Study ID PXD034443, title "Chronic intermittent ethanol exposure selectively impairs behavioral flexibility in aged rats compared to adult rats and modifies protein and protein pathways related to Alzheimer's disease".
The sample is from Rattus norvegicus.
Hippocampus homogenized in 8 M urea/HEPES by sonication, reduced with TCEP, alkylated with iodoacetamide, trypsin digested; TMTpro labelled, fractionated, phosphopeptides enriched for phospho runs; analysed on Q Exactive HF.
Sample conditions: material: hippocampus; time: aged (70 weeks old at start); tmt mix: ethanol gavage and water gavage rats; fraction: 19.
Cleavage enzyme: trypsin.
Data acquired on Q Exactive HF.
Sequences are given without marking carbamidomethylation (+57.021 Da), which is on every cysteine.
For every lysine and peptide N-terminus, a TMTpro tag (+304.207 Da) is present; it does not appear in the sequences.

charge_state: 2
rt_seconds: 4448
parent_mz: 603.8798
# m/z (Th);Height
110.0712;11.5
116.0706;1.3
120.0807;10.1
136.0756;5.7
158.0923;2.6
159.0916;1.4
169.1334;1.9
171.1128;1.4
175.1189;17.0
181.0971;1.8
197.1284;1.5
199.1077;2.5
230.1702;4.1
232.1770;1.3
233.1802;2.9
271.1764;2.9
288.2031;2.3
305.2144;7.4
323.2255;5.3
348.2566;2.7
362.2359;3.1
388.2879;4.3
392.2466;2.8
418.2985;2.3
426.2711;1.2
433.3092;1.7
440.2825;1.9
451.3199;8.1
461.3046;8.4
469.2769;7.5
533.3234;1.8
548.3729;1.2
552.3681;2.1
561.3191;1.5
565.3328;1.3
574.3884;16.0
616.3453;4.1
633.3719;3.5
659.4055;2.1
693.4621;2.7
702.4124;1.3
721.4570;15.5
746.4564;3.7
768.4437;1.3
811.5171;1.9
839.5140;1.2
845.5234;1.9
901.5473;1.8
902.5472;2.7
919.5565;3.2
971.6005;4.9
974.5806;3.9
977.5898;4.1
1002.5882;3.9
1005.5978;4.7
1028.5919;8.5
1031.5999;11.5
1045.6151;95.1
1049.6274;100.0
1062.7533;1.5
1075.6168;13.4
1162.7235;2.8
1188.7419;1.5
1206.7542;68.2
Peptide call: GVIFPTLR
Probability correct: 99%
Mods: only the fixed ones | Calculated monoisotopic mass: 1205.7457 Da | Error: -0.5 ppm | Share of listed intensity explained: 35% | Cleavages seen: 6 of 7 | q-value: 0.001 | Measured neutral mass: 1205.745 Da
Peak identities: imm(F) 120.08, y1-NH3+ 158.09, y1+ 175.12, y2-NH3+ 271.18, y2+ 288.20, whole tag 305.21, b1+ 362.24, a2+ 433.31, b2+ 461.30, y4-NH3+ 469.28, b3+ 574.39, y5-NH3+ 616.35, y5+ 633.37, a4+ 693.46, b4+ 721.46, y6+ 746.46, y7+ 845.52, b6-H2O+ 901.55, b6+ 919.56, prec+ 1206.75